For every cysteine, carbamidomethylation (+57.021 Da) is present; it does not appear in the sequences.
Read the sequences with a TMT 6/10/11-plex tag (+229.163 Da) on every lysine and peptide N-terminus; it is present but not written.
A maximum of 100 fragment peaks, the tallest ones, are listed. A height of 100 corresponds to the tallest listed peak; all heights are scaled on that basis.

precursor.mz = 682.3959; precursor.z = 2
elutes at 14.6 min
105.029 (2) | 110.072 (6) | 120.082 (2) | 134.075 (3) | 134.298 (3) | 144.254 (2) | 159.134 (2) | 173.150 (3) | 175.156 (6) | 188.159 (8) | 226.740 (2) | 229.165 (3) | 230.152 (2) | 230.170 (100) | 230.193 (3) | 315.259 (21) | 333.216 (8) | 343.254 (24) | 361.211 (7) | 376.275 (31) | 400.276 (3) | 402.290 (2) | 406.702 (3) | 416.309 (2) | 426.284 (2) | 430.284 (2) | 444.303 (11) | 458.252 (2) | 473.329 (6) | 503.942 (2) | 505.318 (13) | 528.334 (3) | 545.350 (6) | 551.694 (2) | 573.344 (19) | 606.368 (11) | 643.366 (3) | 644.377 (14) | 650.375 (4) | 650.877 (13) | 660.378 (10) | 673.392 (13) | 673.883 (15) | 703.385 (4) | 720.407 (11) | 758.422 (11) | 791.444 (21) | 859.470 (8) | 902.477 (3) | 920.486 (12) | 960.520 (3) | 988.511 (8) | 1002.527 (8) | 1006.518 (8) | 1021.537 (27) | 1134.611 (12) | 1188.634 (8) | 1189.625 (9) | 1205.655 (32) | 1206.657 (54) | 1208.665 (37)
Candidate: LTEANTEK
Assignment confidence: 0.99
Other candidates: none
Modifications: only the fixed ones
Chemical formula: C53[13C]8H104N12[15N]2O20
Calculated mass: 1362.7760 Da
Mass error: +0.9 ppm
Cleavages seen: 7 of 7
Species: Gallus gallus
Observed mass: 1362.777 Da
Stretches of unproven order: none
Fragment ions: 376.275: y1, 505.318: y2, 606.368: y3, 720.407: y4, 791.444: y5, 920.486: y6, 1021.537: y7, 343.254: b1, 444.303: b2, 573.344: b3, 644.377: b4, 758.422: b5, 859.470: b6, 988.511: b7, 703.385: y4-NH3, 902.477: y6-H2O, 315.259: a1, 416.309: a2, 545.350: a3, 960.520: a7, 673.392: prec-H2O 2+, 673.883: prec-NH3 2+, 230.170: whole tag

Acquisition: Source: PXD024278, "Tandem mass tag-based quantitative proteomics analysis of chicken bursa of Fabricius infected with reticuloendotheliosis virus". Organism: Gallus gallus. Conditions of this sample: strain: specific-pathogen-free chicken; material: bursa of Fabricius; fraction: 5. Protease: trypsin. Acquisition: HCD on Q Exactive Plus.